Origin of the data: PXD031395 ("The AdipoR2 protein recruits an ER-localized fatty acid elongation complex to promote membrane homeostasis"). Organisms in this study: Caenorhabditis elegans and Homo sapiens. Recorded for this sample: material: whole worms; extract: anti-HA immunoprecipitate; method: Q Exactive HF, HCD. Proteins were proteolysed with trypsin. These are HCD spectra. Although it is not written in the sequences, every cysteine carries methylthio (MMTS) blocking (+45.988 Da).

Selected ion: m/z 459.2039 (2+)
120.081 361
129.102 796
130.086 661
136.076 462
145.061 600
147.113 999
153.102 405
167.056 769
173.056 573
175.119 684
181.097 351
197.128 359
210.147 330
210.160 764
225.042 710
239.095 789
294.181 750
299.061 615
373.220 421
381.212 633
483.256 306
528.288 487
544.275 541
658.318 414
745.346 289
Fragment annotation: 147.113 y1 +K, 294.181 y2 +F, 381.212 y3 +S, 544.275 y4 +Y, 658.318 y5 +N, 745.346 y6 +S, 173.056 b2 +DG, 129.102 y1-18, 130.086 y1-17, 145.061 a2, 120.081 F immonium, 136.076 Y immonium
Candidate: DGSNYSFK (99%)
Bond coverage: 6 of 7; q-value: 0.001; Measured neutral mass: 916.393 Da; Order not fixed by the main ion series: D1-G2